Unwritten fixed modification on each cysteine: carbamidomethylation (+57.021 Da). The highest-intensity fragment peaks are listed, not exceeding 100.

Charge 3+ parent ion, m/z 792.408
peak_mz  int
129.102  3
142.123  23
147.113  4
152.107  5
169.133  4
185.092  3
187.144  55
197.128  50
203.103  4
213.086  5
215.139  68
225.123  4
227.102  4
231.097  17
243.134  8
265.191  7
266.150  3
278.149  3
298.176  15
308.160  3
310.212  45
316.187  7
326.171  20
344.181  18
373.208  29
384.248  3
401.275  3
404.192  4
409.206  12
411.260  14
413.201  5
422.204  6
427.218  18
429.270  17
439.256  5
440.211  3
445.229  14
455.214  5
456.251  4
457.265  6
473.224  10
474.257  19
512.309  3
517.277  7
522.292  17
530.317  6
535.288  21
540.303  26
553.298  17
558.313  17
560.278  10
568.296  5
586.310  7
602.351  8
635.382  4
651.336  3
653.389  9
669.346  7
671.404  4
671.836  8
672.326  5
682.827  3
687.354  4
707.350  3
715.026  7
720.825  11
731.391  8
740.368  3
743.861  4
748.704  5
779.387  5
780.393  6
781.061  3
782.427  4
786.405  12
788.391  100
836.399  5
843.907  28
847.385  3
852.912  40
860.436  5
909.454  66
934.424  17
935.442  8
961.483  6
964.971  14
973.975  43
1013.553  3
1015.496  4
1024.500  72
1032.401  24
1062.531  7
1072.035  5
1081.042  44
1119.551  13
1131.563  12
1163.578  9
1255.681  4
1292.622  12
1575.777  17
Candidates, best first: {"ITLTEIEPSVETTTQ[+0.9840]EKTPEK": "very strong"}
PTMs: deamidation on Q15
Bond coverage: 17 of 20
Taxon: Homo sapiens
Precursor neutral mass: 2374.202 Da
Residues whose order the peaks leave open: P8-V10, P19-E20
Fragment ions:
- y14^2, 788.391
- y18^2, 1024.500
- b2, 215.139
- y16^2, 909.454
- a2, 187.144
- b2-H2O, 197.128
- b3-H2O, 310.212
- y19^2, 1081.042
- y17^2, 973.975
- y15^2, 852.912
- y3, 373.208
- y15-H2O^2, 843.907
- b5-H2O, 540.303
- internal LTE-H2O, 326.171
- y4, 474.257
- internal LTE, 344.181
- internal IEPS, 427.218
- b4, 429.270
- internal TE, 231.097
- y14, 1575.777
- b5, 558.313
- internal TLT-H2O, 298.176
- y17-H2O^2, 964.971
- internal TLTE, 445.229
- b4-H2O, 411.260
- y11, 1292.622
- y20^2, 1131.563
- parent-H2O^3, 786.405
- internal TEIE, 473.224
- b6-H2O, 653.389
- y10, 1163.578
- y6, 731.391
- internal EI, 243.134
- y5, 602.351
- internal TLT, 316.187
- y9, 1062.531
- y7-NH3^2, 422.204
- internal LTEI, 457.265
- y8, 961.483
- a5, 530.317
- y14-H2O^2, 779.387
- internal EPSV, 413.201
- internal TE-H2O, 213.086
- y19-H2O^2, 1072.035
- y7, 860.436
- b7-H2O, 782.427
- y1, 147.113
- b6, 671.404
- y18-H2O^2, 1015.496
- internal EP, 227.102
- internal EI-H2O, 225.123
- internal TT, 203.103
- internal PS, 185.092
- a4, 401.275
- y1-H2O, 129.102

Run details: Organism of origin: Homo sapiens. Proteolysis was carried out with trypsin. For these spectra the fragmentation method was HCD.